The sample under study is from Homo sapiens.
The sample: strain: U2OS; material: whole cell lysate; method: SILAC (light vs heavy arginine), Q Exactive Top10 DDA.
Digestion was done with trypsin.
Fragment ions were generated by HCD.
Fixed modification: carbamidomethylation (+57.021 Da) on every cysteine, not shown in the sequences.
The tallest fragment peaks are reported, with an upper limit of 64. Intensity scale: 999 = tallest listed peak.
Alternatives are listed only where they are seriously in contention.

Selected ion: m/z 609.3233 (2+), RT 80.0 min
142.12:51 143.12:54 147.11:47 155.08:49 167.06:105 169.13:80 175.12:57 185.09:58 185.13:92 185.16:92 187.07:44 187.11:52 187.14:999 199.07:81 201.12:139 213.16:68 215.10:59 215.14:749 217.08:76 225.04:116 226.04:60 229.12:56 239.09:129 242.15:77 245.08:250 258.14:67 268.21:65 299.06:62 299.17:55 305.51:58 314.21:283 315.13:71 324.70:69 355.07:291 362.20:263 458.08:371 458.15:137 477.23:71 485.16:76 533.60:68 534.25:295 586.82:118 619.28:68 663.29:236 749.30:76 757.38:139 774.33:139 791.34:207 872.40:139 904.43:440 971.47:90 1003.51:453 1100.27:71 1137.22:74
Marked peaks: 187.14: a2; 215.14: b2; 1003.51: y9; 904.43: y8; 534.25: y5; 314.21: b3; 362.20: y3; 663.29: y6; 791.34: y7; 774.33: y7-NH3; 185.16: internal IV-CO; 242.15: internal LQ; 477.23: y4; 213.16: internal IV; 258.14: y2-NH3; 147.11: y1; 187.07: internal EG
Leading candidate: TIVLQEGN(deam)SQK (prob. 95%)
Modifications: deamidation on N8 | Calculated mass: 1216.6299 Da | Intensity explained: 55% | Protein match: Kinetochore protein Nuf2 (NUF2, Q9BZD4) | Protein positions: 202-212 | Neutral mass: 1216.632 Da